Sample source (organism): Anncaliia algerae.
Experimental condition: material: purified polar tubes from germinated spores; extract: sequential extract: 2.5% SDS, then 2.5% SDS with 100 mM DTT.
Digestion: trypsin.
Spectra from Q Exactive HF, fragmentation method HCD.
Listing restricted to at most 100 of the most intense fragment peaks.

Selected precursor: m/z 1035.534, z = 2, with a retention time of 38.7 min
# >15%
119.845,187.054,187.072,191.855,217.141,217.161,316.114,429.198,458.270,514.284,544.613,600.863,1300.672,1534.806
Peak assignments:
m/z 458.270: y4
m/z 1300.672: y12
m/z 187.072: b2
m/z 316.114: b3
m/z 429.198: b4
Candidate: GEEILIDPESTISIDPVSR
Match confidence: strong, 90%
Modified residues: none | Chemical formula: C89H148N22O34 | Theoretical neutral mass: 2069.0528 Da | Source protein: MSP domain-containing protein (H312_00180, A0A059F5Y3) | Position in protein: 2-20 | Neutral mass: 2069.053 Da | Order not shown by the fragments: G1-E2, L5-D7, P8-D15, P16-R19